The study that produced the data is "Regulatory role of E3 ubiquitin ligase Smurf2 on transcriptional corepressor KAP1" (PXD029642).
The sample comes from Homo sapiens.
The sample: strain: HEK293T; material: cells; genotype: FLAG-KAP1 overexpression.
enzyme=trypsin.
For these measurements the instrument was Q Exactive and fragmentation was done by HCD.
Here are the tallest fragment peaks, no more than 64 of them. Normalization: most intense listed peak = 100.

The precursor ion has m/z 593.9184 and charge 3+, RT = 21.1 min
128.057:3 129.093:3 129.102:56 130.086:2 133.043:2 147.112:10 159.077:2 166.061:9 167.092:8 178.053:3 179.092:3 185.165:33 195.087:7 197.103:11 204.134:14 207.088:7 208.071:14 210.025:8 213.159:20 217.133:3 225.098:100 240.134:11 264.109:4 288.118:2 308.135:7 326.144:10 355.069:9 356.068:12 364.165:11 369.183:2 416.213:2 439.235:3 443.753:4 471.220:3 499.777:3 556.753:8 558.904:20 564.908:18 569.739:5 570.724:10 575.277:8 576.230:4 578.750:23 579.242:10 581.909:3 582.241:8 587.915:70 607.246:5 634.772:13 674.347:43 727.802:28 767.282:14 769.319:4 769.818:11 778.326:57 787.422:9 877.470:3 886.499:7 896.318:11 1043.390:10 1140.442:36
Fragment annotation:
ion	m/z
b2	225.098
precursor-H2O^3	587.915
y13^2	778.326
y1-H2O	129.102
y9	1140.442
y12^2	727.802
y14^3	564.908
y2	204.134
y6	767.282
y10^2	634.772
a2	197.103
y13-NH3^2	769.818
y3	364.165
y7	896.318
y9^2	570.724
b3	326.144
y1	147.112
y8	1043.390
b3-H2O	308.135
b2-H2O	207.088
y5	607.246
y13-H2O^2	769.319
internal TGE	288.118
imm C(cam)	133.043
b7^2	369.183
internal TGEK	416.213
internal TG	159.077
y1-NH3	130.086
Assignment: SHTGEKPFEC[+57.0215]NEC[+57.0215]GK, probability 0.99
Modified residues: carbamidomethylation on C10 and carbamidomethylation on C13 | Elemental formula: C72H110N22O27S2 | Calculated mass: 1778.7352 Da | Share of listed intensity explained: 63% | Bond coverage: 12 of 14 | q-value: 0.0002 | Precursor neutral mass: 1778.733 Da